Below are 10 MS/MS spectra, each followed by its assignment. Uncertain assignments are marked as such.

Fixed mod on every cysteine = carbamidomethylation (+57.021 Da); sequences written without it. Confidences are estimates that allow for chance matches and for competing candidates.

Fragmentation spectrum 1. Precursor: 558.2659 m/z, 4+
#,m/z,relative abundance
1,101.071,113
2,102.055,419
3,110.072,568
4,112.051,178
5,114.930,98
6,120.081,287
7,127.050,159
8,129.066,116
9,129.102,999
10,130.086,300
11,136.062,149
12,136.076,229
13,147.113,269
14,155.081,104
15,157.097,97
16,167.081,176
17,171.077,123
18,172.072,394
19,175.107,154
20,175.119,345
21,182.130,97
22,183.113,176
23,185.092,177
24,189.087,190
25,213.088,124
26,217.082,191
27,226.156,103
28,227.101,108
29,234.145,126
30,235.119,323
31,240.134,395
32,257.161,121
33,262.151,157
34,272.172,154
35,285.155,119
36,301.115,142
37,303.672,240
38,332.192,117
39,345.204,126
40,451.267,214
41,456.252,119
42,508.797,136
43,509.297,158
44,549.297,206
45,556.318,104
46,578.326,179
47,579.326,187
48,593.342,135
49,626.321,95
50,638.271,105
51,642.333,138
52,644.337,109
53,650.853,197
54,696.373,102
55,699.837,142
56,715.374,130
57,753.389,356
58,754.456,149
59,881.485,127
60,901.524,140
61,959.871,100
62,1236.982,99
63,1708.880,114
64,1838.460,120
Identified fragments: -
Putative peptide: not identified

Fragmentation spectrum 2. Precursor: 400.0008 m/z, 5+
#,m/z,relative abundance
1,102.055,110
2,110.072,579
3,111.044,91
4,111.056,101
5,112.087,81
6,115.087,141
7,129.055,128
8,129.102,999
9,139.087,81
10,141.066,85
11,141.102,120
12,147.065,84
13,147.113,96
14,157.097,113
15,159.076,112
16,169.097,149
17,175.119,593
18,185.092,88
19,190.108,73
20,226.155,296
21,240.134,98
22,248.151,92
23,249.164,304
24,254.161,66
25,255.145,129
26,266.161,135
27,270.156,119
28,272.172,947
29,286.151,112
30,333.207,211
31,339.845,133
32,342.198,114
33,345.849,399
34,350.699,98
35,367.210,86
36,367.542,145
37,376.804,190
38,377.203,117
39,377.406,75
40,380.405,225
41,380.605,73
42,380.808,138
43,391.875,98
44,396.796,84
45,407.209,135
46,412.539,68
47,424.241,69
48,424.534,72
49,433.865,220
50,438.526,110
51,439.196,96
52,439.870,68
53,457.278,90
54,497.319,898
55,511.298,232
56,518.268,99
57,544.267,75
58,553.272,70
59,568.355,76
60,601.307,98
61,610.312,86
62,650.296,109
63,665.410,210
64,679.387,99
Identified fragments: -
Putative peptide: none found

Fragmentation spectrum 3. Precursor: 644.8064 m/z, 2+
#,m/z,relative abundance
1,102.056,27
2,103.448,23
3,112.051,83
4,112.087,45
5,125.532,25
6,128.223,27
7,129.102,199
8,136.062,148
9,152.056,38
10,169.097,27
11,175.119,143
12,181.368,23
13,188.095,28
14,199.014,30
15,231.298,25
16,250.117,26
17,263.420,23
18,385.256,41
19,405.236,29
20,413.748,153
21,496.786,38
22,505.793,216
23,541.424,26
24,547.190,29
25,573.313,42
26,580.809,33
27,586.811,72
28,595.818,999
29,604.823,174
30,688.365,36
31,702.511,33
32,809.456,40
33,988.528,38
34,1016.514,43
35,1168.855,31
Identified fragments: -
Putative peptide: unidentified

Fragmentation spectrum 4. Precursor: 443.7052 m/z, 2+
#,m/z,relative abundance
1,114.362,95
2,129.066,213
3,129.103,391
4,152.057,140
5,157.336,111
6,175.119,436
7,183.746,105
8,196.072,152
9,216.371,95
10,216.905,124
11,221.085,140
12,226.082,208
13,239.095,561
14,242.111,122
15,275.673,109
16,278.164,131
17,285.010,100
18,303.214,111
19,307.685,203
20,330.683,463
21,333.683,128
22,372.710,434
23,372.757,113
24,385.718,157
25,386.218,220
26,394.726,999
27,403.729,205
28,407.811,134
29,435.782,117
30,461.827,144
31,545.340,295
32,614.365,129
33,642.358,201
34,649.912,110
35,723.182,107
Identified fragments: y1 +R at 175.119, y4 +LKE at 545.340, y5-H3PO4 at 614.365, y5-H3PO4 2+ at 307.685, p-H3PO4 2+ at 394.726
Putative peptide: SSS(+79.97)LKER
Est. probability: 95%
Molecular formula: C32H60N11O16P
Backbone bonds with an ion: 2 of 6

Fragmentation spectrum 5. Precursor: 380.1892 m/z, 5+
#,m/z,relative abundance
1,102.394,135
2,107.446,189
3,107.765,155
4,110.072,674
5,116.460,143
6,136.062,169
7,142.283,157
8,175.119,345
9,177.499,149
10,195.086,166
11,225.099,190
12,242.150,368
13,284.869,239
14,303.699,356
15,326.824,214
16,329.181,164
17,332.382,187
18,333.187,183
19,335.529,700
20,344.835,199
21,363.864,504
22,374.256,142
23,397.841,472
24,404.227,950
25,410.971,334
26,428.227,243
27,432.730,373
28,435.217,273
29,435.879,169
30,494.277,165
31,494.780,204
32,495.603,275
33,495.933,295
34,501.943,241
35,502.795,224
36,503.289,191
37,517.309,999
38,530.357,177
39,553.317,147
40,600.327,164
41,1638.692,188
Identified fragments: -
Putative peptide: no confident match

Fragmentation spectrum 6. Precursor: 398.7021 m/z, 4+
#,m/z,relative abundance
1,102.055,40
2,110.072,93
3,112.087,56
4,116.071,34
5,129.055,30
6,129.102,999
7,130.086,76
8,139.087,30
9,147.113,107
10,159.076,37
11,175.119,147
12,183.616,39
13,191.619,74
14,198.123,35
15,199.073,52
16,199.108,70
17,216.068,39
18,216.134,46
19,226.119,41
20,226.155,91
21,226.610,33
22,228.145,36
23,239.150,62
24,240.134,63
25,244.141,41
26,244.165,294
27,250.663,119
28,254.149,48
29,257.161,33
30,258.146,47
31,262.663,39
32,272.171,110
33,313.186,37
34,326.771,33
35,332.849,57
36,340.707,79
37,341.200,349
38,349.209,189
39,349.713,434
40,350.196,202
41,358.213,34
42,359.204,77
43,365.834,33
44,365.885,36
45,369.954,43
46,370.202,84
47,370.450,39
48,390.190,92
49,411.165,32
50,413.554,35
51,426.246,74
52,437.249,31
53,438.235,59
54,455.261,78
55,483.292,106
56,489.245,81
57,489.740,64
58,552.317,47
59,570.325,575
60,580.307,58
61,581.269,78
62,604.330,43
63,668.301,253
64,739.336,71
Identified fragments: -
Putative peptide: unidentified

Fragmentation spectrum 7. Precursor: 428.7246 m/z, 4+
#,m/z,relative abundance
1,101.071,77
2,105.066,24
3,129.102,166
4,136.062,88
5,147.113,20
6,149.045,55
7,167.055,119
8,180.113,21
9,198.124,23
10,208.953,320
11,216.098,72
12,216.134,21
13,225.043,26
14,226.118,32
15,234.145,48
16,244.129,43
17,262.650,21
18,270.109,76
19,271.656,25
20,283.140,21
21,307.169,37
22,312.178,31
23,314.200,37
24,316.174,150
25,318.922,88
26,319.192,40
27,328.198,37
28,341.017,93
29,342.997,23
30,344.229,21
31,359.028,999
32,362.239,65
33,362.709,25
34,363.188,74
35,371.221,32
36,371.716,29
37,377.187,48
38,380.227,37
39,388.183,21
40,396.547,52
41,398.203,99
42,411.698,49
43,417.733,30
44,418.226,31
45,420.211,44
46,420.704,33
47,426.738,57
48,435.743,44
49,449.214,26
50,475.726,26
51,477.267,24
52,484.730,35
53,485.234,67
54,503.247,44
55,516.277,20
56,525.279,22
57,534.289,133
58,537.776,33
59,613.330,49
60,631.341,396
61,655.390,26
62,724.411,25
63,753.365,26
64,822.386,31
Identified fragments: y1 +K at 147.113, y2 +S at 234.145, y3 +K at 362.239, y4 +D at 477.267, y5 +G at 534.289, y6 +P at 631.341, y6 2+ at 316.174, b6 at 753.365, b6 2+ at 377.187, b7 2+ +S at 420.704, b8 2+ +Q at 484.730, y1-H2O at 129.102, y2-H2O at 216.134, y3-H2O at 344.229, y5-H2O at 516.277, y6-H2O at 613.330, y6-H2O 2+ at 307.169, b5-H3PO4 2+ at 271.656, b6-H3PO4 at 655.390, b6-H3PO4 2+ at 328.198, b7-H2O at 822.386, b7-H3PO4 2+ at 371.716, b7-H2O 2+ at 411.698, b8-H3PO4 2+ at 435.743, b8-H2O 2+ at 475.726, internal PGD at 270.109, internal GDKS at 388.183, internal PGDK at 398.203, internal PGDKS at 485.234, imm Q at 101.071
Putative peptide: KRSS(+79.97)TLSQLPGDKSK
Est. probability: 40%
Competing matches: KRS(+79.97)STLSQLPGDKSK 35%; KRSST(+79.97)LSQLPGDKSK 25%
These differ only in where the modification sits.

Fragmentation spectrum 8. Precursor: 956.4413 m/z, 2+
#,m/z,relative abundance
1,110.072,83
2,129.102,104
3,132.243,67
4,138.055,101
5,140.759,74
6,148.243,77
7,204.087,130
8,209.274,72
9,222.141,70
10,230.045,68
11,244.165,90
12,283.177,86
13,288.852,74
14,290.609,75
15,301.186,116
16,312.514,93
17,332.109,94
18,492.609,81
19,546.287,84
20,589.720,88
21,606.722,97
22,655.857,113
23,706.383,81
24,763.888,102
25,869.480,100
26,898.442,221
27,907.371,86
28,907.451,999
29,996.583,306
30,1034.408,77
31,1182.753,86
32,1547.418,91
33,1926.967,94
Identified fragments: -
Putative peptide: none found

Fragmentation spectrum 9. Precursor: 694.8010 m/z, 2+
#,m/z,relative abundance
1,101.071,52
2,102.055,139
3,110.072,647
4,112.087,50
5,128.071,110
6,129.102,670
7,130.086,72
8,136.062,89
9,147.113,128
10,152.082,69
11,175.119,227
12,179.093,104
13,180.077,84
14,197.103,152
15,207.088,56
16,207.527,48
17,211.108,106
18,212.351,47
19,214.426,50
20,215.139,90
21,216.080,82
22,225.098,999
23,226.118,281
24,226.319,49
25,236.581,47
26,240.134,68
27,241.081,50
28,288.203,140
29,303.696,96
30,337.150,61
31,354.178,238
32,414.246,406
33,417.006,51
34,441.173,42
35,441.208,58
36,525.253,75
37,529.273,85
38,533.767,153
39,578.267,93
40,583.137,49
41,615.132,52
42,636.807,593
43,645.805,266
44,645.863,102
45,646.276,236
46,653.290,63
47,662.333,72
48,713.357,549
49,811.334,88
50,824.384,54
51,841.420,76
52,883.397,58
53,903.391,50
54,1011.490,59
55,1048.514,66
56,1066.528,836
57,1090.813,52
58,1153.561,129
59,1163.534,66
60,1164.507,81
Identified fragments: -
Putative peptide: unassigned

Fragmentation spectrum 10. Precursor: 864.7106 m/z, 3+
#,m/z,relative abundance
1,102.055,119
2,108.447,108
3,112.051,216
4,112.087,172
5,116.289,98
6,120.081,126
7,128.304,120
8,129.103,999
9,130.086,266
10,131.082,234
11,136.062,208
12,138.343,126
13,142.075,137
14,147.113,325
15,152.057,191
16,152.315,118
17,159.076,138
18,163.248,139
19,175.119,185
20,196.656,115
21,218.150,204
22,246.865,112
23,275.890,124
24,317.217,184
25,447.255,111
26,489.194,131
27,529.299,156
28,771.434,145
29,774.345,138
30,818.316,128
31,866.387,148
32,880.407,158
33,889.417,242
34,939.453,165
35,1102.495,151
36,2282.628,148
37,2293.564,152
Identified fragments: -
Putative peptide: no peptide assigned

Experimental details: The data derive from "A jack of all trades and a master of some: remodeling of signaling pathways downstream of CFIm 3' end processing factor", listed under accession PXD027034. Source species: Homo sapiens. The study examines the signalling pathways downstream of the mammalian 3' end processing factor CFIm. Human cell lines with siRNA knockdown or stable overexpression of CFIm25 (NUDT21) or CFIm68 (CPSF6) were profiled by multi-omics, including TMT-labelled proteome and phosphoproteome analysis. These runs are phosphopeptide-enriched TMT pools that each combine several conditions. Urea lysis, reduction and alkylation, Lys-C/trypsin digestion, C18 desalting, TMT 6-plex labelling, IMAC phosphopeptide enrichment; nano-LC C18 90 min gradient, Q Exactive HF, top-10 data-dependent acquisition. Which instrument? Q Exactive HF.